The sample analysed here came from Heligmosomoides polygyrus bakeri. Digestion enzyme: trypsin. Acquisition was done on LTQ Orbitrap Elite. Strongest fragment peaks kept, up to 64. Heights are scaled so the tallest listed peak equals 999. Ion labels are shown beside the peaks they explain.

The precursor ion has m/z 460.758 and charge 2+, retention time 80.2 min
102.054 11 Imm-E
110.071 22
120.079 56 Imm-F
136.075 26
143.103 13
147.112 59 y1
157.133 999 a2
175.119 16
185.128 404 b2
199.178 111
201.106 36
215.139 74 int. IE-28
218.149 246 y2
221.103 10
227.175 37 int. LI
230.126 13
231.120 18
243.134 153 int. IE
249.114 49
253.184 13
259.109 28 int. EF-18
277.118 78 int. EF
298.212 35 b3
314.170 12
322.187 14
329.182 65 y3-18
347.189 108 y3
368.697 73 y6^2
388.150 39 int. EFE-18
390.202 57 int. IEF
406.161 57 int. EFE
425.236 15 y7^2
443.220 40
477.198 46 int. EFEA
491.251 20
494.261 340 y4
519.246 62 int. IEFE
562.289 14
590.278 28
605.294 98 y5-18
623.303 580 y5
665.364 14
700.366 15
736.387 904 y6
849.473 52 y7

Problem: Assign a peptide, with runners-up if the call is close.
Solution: ALIEFEAK, probability 0.99

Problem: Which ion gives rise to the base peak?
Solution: m/z 157.133 is identified as a2, representing the first 2 residues (AL), charge 1+, minus CO.

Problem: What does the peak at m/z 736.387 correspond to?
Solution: At m/z 736.387 the ion is y6, which denotes the last 6 residues (IEFEAK), charge 1+.

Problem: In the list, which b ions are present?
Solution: b2 and b3.

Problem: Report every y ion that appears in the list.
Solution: y1, y2, y3, y4, y5, y6 and y7.